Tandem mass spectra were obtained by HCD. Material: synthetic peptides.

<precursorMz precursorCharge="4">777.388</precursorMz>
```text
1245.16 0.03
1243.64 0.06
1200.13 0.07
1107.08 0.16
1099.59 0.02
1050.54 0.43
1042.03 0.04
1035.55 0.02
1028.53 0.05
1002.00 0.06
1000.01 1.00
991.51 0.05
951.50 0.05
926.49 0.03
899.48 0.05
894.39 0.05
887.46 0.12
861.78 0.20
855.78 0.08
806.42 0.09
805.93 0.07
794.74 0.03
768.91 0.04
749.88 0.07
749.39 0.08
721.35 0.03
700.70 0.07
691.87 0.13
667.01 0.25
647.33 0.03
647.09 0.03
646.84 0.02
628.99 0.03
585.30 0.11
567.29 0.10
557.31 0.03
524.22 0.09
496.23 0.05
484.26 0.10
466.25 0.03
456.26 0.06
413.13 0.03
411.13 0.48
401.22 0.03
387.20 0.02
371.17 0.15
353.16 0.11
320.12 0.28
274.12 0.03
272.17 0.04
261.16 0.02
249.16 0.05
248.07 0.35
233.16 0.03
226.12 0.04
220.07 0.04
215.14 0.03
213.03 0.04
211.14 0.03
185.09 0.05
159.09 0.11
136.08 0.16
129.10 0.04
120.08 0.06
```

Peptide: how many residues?
Number of residues: 25.

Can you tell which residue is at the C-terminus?
Arginine [R].

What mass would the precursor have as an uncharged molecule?
3105.523 Da, the result of (m/z minus 1.00728) times 4.

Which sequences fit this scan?
SC[Carbamidomethyl]YLPSWLTPQYLDAHFLVSRFYSR
Confidence: firm

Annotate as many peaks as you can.
691.87 y11++
749.39 y12++
805.93 y13++
887.46 y14++
951.50 y15++
1000.01 y16++
667.01 y16+++
1050.54 y17++
700.70 y17+++
1107.08 y18++
1200.13 y19++
1243.64 y20++
861.78 y21+++
899.48 y22+++
248.07 b2
411.13 b3
524.22 b4
894.39 b7
991.51 y16-NH3++
1042.03 y17-NH3++
220.07 a2
496.23 a4
185.09 int. PS
211.14 int. LP
215.14 int. LT
226.12 int. PQ
233.16 int. FL-CO
261.16 int. FL
274.12 int. SW
353.16 int. PSW-H2O
371.17 int. PSW
387.20 int. SWL
401.22 int. WLT
484.26 int. LPSW
585.30 int. PSWLT
120.08 Imm-F
136.08 Imm-Y
159.09 Imm-W

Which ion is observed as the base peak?
The signal at m/z 1000.01 is annotated y16++: the last 16 residues (PQYLDAHFLVSRFYSR), charge 2+.